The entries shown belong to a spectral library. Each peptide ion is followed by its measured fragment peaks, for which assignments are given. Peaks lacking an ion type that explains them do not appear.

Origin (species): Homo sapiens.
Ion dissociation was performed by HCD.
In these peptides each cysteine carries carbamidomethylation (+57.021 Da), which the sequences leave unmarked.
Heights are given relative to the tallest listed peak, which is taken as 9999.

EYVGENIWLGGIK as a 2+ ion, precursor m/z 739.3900
102.0554(940) [a1]
129.1023(2895) [y1-H2O]
130.0863(1839) [y1-NH3]
136.0757(7856) [imm(Y)]
147.1127(2463) [y1]
159.0915(994) [imm(W)]
187.0715(1035) [int(GE)]
200.1391(720) [int(NI-CO)]
228.1344(853) [int(NI)]
235.1440(1588) [int(YV-CO)]
263.1393(1144) [int(YV)]
265.1182(9999) [a2]
275.1024(1490) [b2-H2O]
286.1392(618) [int(VGE)]
293.1131(3381) [b2]
301.1125(1412) [int(GEN)]
317.2180(862) [y3]
374.1699(1133) [b3-H2O]
374.2391(4450) [y4]
487.3240(3103) [y5]
527.2993(629) [int(NIWL)]
673.4042(4355) [y6]
786.4884(1075) [y7]
900.5349(1087) [y8]
1086.5952(2851) [y10]
Match probability: 99%

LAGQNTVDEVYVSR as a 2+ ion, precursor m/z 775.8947
157.1333(1777) [a2]
175.1189(755) [y1]
185.1283(3098) [b2]
186.0872(1434) [int(GQ)]
216.0970(452) [int(NT)]
242.1499(565) [b3]
257.1238(933) [int(AGQ)]
262.1504(2759) [y2]
300.1291(674) [int(GQN)]
361.2185(1843) [y3]
370.2088(1120) [b4]
401.1763(435) [int(GQNT)]
467.2236(657) [b5-NH3]
484.2501(716) [b5]
524.2819(4995) [y4]
567.2897(456) [b6-H2O]
568.2732(651) [b6-NH3]
582.2877(432) [y10-H2O^2]
623.3506(2383) [y5]
646.3141(631) [y11-H2O^2]
667.3353(518) [b7-NH3]
675.3230(1571) [y12-NH3^2]
752.3934(3244) [y6]
766.8832(658) [parent-H2O^2]
767.3907(1009) [parent-H2O^2 13C]
867.4178(9999) [y7]
966.4869(6782) [y8]
1067.5367(4909) [y9]
1163.5657(787) [y10-H2O]
1164.5575(1356) [y10-NH3]
1181.5782(6298) [y10]
1349.6194(513) [y12-NH3]
1366.6555(2395) [y12]
Match probability: 99%

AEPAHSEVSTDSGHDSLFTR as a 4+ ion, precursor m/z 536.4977
110.0714(4697) [imm(H)]
173.0920(9999) [a2]
201.0868(4860) [b2]
209.1032(1061) [int(AH)]
217.0818(1122) [int(SE)]
306.1559(1467) [int(PAH)]
423.2338(1070) [y3]
438.2217(2636) [y7^2]
510.2491(4121) [y9^2]
522.2316(1498) [int(PAHSE)]
567.7640(1355) [y10^2]
592.2709(5663) [y16^3]
615.9505(1206) [y17^3]
618.2851(1543) [y11^2]
623.3511(2981) [y5]
648.3002(6279) [y18^3]
661.8004(3208) [y12^2]
711.3336(1343) [y13^2]
738.3790(4367) [y6]
819.3717(3625) [y15^2]
875.4359(1027) [y7]
932.4570(1127) [y8]
1019.4905(1155) [y9]
Match probability: 99%

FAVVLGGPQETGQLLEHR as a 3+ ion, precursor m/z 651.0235
120.0817(5317) [imm(F)]
171.1506(1700) [int(VV-CO)]
175.1202(2309) [y1]
191.1191(4409) [a2]
199.1451(1130) [int(VV)]
219.1141(8793) [b2]
226.1193(1644) [int(PQ)]
300.1718(1263) [b3-H2O]
312.1792(2829) [y2]
318.1830(4863) [b3]
389.2574(909) [a4]
417.2522(1334) [b4]
441.2224(2186) [y3]
554.3079(1741) [y4]
654.3449(3401) [y11^2]
667.3960(1857) [y5]
682.8536(3376) [y12^2]
702.8544(1426) [y13-NH3^2]
711.3641(9999) [y13^2]
759.3957(1157) [y14-NH3^2]
767.9079(7138) [y14^2]
817.4412(3801) [y15^2]
852.4742(3293) [y7]
866.9679(1570) [y16^2]
953.5237(4067) [y8]
1082.5739(2927) [y9]
1421.7338(1235) [y13]
Match probability: 99%

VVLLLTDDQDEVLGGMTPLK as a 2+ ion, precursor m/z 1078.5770
129.1018(1828) [y1-H2O]
147.1125(1195) [y1]
171.1487(1190) [a2]
199.1432(6269) [b2]
199.1801(938) [int(LL-CO)]
211.1434(809) [int(PL)]
227.1741(2262) [int(LL)]
312.2266(9760) [b3]
326.2432(2197) [int(VLL)]
357.2492(4367) [y3]
397.3192(1733) [a4]
425.3112(3510) [b4]
439.3264(1699) [int(VLLL)]
458.2970(1933) [y4]
646.3555(1891) [y6]
703.3791(4245) [y7]
816.4613(3557) [y8]
915.5341(840) [y9]
1159.6050(1080) [y11]
1287.6644(2187) [y12]
1402.6863(1792) [y13]
1517.6976(4506) [y14]
1618.7533(9999) [y15]
1713.8076(878) [y16-H2O]
1731.8501(6371) [y16]
Match probability: 99%